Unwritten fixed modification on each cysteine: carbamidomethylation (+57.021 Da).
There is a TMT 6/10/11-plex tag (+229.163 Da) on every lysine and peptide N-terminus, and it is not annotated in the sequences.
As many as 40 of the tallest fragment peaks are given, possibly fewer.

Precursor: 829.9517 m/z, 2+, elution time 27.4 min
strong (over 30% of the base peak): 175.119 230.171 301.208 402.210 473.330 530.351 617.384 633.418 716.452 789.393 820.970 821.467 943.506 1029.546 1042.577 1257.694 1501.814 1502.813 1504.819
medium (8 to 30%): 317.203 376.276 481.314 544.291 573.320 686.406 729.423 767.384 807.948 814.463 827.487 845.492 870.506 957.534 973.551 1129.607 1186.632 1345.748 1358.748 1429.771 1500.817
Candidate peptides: {"GDAASASPSSTPLIR": "99%"}
Backbone bonds with an ion: 7 of 14
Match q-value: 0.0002
Assigned peaks: 175.119 (y1); 686.406 (y6); 870.506 (y8); 957.534 (y9); 1186.632 (y12); 1257.694 (y13); 544.291 (b4); 789.393 (b7); 481.314 (y4-NH3); 230.171 (whole tag)

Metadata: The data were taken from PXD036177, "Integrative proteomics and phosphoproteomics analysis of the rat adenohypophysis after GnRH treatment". Organism of origin: Rattus norvegicus. Sample conditions: material: adenohypophysis; multiplexed conditions: negative control and GnRH (gonadorelin) treated. The sample was digested using trypsin. Setup: Q Exactive HF, HCD.